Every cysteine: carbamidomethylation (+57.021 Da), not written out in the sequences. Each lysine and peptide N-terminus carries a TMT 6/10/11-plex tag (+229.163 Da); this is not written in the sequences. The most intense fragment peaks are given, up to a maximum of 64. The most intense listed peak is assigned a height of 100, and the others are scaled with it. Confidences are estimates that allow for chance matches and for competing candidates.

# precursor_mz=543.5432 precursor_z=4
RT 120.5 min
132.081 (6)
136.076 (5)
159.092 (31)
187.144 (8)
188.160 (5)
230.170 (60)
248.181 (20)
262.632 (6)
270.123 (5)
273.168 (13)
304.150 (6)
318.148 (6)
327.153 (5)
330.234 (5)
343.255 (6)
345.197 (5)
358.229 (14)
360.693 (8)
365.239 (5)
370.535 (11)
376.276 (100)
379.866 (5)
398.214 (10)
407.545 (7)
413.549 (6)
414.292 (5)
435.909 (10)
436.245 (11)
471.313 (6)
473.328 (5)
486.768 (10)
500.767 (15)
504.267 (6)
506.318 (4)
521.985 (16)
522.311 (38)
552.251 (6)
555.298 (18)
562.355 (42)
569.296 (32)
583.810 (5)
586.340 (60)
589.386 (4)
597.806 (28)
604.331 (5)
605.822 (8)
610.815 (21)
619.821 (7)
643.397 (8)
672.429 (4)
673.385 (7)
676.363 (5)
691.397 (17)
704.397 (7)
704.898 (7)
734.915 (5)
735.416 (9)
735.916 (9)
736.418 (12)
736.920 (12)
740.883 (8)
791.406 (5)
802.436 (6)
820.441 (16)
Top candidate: QLDEREHTIEEWK
Conf.: 99%
Alternative assignments: none close
Modified residues: only the fixed ones
Elemental formula: C90[13C]8H153N23[15N]2O30
Theoretical neutral mass: 2170.1424 Da
Precursor error: +0.6 ppm
Share of listed intensity explained: 58%
Bond coverage: 11 of 12
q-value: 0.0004
Stretches of unproven order: E4-R5
Identified fragments: 159.092 is immonium W, 230.170 is intact tag, 273.168 is y2-NH3++, 330.234 is a1, 358.229 is b1, 376.276 is y1, 379.866 is b7+++, 413.549 is b8+++, 436.245 is b5++, 471.313 is b2, 500.767 is b6++, 552.251 is internal-EREH, 562.355 is y2, 569.296 is b7++, 586.340 is b3, 610.815 is b8-H2O++, 619.821 is b8++, 673.385 is y3-H2O, 676.363 is b9++, 691.397 is y3, 740.883 is b10++, 802.436 is y4-H2O, 820.441 is y4

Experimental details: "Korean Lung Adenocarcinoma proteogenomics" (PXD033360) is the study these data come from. Material from Homo sapiens was analysed. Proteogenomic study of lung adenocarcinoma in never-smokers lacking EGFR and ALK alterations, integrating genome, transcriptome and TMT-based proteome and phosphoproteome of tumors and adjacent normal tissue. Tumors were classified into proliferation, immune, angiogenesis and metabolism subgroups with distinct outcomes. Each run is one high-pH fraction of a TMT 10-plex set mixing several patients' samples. Sample details: material: lung tissue; clinical group: never-smoker lung adenocarcinoma without EGFR or ALK alteration; extract: tryptic peptides, high-pH reversed-phase fraction, global proteome; fraction: 20. The peptides come from proteins digested with trypsin. Instrument and fragmentation method: Q Exactive, HCD.